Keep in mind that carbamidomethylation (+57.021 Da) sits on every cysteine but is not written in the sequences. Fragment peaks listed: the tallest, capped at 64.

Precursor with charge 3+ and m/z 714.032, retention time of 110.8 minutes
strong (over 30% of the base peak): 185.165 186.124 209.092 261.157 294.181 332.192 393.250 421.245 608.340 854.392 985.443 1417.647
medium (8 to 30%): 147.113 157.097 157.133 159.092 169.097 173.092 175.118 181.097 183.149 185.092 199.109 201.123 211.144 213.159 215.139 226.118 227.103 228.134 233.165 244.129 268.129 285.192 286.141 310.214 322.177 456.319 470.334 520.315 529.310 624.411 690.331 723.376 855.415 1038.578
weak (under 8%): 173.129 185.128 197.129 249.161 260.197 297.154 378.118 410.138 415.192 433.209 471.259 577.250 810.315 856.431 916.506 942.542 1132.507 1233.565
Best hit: EPLVVGKPSTFMMDYLANK - very high
Molecular formula: C97H154N22O28S2; Share of listed intensity explained: 35%; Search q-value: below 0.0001; Neutral mass: 2139.074 Da; Order taken from the database: E1-P2, L3-K7, P8-S9, M12-D14, Y15-L16
Peak annotations:
y1	147.113
a2	199.109
b2-H2O	209.092
b2	227.103
y2-NH3	244.129
y2	261.157
int. PST-H2O	268.129
int. VGK	285.192
int. PST	286.141
int. PLV	310.214
b3-H2O	322.177
y3	332.192
int. MDY	410.138
b4-H2O	421.245
int. PSTF	433.209
b5-H2O	520.315
y5	608.340
y8	985.443
y9	1132.507
y10	1233.565
y12	1417.647

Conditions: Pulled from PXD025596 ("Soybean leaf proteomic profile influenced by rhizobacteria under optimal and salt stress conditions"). The biological material was derived from Glycine max. Conditions of this sample: material: leaf; setting: growth chamber, vermiculite; time: 28 days after planting. The sample was digested using trypsin. Instrument for these spectra: Q Exactive HF.